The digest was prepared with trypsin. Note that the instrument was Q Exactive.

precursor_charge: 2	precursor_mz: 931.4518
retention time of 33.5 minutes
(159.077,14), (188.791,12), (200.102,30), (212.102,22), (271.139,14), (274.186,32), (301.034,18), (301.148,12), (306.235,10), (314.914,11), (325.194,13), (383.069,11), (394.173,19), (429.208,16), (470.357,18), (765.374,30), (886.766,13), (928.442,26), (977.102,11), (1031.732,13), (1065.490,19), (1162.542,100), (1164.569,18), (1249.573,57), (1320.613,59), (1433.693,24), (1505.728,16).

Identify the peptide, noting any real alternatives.
GTAQALASPHYSTSSEVR
Reliability: confident

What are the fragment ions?
b2 at 159.077 | internal AQ at 200.102 | b3-H2O at 212.102 | internal AQA at 271.139 | y2 at 274.186 | internal TAQ at 301.148 | b5 at 429.208 | y7 at 765.374 | y8 at 928.442 | y9 at 1065.490 | y10 at 1162.542 | y11 at 1249.573 | y12 at 1320.613 | y13 at 1433.693